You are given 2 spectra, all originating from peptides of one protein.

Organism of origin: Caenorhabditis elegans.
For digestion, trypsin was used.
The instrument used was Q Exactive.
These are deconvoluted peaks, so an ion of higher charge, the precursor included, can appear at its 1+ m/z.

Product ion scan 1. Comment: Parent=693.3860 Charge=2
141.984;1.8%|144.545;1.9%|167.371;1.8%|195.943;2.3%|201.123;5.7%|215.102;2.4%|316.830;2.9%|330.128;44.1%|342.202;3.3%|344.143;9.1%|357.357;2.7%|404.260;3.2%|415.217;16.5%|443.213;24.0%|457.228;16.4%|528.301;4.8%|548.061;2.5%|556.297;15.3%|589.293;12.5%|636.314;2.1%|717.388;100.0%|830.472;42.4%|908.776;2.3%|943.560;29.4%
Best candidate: VDDIIIPSETRK
Conf.: high
Peak annotations:
717.388  y6
330.128  b3
830.472  y7
943.560  y8
443.213  b4
415.217  a4
457.228  internal-DDII
556.297  b5
344.143  internal-DDI
528.301  a5
342.202  internal-DII
404.260  y3
215.102  b2

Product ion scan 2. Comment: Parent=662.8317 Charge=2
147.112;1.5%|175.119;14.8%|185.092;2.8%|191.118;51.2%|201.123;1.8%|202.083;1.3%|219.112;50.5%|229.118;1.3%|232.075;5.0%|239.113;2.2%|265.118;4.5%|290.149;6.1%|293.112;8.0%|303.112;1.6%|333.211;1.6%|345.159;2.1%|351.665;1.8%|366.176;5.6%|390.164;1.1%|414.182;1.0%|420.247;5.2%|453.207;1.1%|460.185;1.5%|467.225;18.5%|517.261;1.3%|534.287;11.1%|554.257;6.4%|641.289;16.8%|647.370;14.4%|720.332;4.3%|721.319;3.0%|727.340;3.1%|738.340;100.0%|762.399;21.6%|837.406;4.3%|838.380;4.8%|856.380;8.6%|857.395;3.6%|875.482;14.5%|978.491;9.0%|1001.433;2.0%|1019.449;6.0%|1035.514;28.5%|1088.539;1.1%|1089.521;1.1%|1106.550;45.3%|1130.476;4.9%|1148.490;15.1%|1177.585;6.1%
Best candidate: FAAGCLDINSSVK
Conf.: high
Peak annotations:
191.118  a2
219.112  b2
1106.550  y11
1035.514  y10
762.399  y7
875.482  y8
647.370  y6
534.287  y5
978.491  y9
290.149  b3
1177.585  y12
420.247  y4
232.075  internal-AGC
345.159  internal-AGCL
201.123  internal-LD-CO
333.211  y3
303.112  internal-AAGC
147.112  y1
229.118  internal-LD
517.261  y5-NH3
202.083  internal-NS
1088.539  y11-H2O
1089.521  y11-NH3

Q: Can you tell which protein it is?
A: Propionyl-CoA carboxylase beta chain, mitochondrial (pccb-1, Q20676).

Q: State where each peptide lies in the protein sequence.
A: FAAGCLDINSSVK (357-369), VDDIIIPSETRK (499-510).

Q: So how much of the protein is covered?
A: 25 of 536 amino acid residues (5%).